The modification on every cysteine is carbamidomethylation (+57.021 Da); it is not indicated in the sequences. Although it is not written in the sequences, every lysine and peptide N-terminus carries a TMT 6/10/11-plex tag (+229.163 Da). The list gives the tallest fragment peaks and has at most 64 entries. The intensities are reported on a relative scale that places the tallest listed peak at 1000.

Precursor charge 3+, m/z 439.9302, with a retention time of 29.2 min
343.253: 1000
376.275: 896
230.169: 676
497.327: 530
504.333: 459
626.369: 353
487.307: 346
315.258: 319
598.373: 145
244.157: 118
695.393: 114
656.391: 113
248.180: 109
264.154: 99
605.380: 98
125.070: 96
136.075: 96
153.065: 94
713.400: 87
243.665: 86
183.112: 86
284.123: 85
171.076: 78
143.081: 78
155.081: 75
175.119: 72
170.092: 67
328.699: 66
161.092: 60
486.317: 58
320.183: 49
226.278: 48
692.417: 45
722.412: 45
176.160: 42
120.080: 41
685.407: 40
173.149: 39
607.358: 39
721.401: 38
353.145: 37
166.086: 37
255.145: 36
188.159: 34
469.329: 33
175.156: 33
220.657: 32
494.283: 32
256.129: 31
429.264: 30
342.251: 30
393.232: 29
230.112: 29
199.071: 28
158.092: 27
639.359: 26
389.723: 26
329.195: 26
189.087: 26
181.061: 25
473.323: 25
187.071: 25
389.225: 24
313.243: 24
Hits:
  IPGESTQK: 99%
Modifications: only the fixed ones | Mass error: -1.4 ppm | Intensity explained: 73% | Backbone bonds with an ion: 6 of 7 | From protein: Omega-amidase NIT2 (NIT2, Q9NQR4) | Position in protein: 61-68
What each peak is: [(155.081, "internal-PG"), (161.092, "internal-ST-CO"), (171.076, "internal-ST-H2O"), (187.071, "internal-GE"), (189.087, "internal-ST"), (230.112, "internal-TQ"), (230.169, "whole tag"), (244.157, "y2-NH3^2"), (284.123, "internal-PGE"), (315.258, "a1"), (343.253, "b1"), (376.275, "y1"), (469.329, "a3"), (487.307, "y2-NH3"), (497.327, "b3"), (504.333, "y2"), (598.373, "a4"), (605.380, "y3"), (626.369, "b4"), (685.407, "a5"), (692.417, "y4"), (695.393, "b5-H2O"), (713.400, "b5")]

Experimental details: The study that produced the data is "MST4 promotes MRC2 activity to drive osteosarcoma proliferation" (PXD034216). Sample organism: Homo sapiens. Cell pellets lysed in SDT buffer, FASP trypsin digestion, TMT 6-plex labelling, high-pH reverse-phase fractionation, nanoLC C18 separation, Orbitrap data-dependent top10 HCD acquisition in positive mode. Recorded for this sample: strain: SaOS-2; material: osteosarcoma cells; tmt mix: MST4 overexpression and empty vector control, three replicates each. Proteolytic enzyme: trypsin. Spectra from Orbitrap Fusion, fragmentation method HCD.